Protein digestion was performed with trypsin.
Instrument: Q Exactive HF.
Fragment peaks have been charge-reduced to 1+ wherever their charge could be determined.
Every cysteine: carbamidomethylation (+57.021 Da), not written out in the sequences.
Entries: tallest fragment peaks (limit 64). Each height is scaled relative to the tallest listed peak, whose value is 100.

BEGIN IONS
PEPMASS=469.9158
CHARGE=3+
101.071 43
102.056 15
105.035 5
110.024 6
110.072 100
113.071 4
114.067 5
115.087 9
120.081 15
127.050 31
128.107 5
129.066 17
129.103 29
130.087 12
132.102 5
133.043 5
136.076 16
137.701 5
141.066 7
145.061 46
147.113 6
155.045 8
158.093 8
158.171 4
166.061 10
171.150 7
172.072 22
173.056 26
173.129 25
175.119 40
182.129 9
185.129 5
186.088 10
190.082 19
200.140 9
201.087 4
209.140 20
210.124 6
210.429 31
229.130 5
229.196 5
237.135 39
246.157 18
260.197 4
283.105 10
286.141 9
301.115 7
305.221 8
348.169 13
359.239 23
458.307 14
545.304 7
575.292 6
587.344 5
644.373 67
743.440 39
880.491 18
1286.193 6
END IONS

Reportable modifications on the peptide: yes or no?
No modification to report.

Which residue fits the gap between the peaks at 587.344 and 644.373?
The peaks are 57.029 apart, matching glycine (G) with residue mass 57.021.

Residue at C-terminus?
It is arginine (R).

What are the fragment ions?
175.12 -> y1 +R | 246.16 -> y2 +A | 359.24 -> y3 +L | 458.31 -> y4 +V | 587.34 -> y5 +E | 644.37 -> y6 +G | 743.44 -> y7 +V | 880.49 -> y8 +H | 173.06 -> b2 +DG | 301.12 -> b3 +Q | 158.09 -> y1-NH3 | 229.13 -> y2-NH3 | 545.30 -> y10-H2O²⁺ | 155.05 -> b2-H2O | 283.11 -> b3-H2O | 145.06 -> a2 | 185.13 -> LA internal | 186.09 -> GQ internal | 209.14 -> VH-CO internal | 237.14 -> VH internal | 286.14 -> VGE internal | 101.07 -> immonium Q | 102.06 -> immonium E | 110.07 -> immonium H

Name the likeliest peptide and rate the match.
DGQQVHVGEVLAR, very high, 99%

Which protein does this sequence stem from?
DNA-directed RNA polymerase subunit beta' (rpoC, Q0K607), residues 1118 to 1130.

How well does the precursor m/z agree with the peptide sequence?
Using the theoretical m/z of 469.9162, one obtains an error of -0.7 ppm.